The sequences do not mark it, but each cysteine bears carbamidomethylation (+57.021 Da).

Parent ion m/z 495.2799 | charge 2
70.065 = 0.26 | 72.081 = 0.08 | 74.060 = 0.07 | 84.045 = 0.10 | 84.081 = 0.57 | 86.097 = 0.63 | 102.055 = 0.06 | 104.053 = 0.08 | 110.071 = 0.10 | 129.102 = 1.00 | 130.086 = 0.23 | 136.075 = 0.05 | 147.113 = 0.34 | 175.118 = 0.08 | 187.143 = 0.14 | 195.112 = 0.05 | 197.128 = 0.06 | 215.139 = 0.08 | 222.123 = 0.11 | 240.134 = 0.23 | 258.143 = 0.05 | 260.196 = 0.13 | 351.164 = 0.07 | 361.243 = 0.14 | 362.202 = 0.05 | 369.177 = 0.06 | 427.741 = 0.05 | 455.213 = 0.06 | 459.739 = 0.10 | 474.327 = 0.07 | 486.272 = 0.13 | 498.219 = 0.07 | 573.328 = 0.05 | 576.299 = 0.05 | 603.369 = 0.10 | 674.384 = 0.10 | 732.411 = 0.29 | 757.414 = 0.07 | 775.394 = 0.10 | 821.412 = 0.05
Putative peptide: EKEEITLK [0.99]
Mods: none
Mass error: +1.2 ppm
Backbone bonds with an ion: 6 of 7
Species: Mytilus edulis
Observed mass: 988.545 Da
Residues whose order the peaks leave open: E1-K2
Assignments: y1 (147.113), y2 (260.196), y3 (361.243), y4 (474.327), y5 (603.369), y6 (732.411), b2 (258.143), y1-18 (129.102), y1-17 (130.086), b2-18 (240.134), b3-18 (369.177), b4-18 (498.219), a1 (102.055), precursor-18(2+) (486.272), int. IT-28 (187.143), int. IT-18 (197.128), int. IT (215.139), imm. T (74.060), imm. E-18 (84.045), imm. K-17 (84.081), imm. L/I (86.097)

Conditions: Derived from Mytilus edulis. Conditions of this sample: material: digestive gland mitochondria; extract: phosphoprotein enrichment; treatment: hypoxia-reoxygenation (10 min anoxia, 15 min reoxygenation). enzyme=trypsin. Tandem mass spectra were obtained on Q Exactive.